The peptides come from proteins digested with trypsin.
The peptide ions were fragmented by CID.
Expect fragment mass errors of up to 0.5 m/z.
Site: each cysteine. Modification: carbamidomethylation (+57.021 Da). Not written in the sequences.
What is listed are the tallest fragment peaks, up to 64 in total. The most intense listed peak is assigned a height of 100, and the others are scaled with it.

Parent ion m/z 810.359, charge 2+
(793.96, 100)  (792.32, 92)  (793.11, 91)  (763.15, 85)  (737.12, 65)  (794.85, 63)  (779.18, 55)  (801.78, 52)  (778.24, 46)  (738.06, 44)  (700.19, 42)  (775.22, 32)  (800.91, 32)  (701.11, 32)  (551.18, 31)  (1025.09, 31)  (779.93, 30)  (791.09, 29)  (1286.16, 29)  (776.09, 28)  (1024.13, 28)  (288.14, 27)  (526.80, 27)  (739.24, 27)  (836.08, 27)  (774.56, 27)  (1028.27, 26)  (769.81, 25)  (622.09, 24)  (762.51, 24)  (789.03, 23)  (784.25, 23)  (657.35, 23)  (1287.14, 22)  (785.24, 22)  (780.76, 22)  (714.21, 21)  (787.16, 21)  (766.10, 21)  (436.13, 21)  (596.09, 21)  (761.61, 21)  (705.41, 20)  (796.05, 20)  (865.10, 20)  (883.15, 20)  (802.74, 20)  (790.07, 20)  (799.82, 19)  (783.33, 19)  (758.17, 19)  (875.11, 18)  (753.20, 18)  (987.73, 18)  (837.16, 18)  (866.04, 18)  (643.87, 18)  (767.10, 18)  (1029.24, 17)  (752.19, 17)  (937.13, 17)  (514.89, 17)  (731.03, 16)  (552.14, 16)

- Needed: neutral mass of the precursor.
  By the relation M = (m/z − 1.00728) × 2, M is 1618.703 Da.

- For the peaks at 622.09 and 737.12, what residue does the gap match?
  Delta = 115.03; match: aspartate (D) (residue mass 115.03).

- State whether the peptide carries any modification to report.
  Yes. Modification list: oxidation on M5.

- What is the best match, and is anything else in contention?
  GYIDM(ox)STVDADTSTK (prob. 0.99)

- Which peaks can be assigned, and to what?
  436.13 [y4], 551.18 [y5], 622.09 [y6], 737.12 [y7], 836.08 [y8], 937.13 [y9], 1024.13 [y10], 1286.16 [y12], 700.19 [y13^2], 596.09 [b5], 883.15 [b8], 766.10 [b7-H2O], 865.10 [b8-H2O], 800.91 [precursor-H2O^2], 837.16 [y8 13C], 1287.14 [y12 13C]

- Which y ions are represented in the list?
  y4, y5, y6, y7, y8, y9, y10, y12 and y13.

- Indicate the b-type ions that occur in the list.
  b5 and b8.

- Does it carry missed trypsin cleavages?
  No missed sites.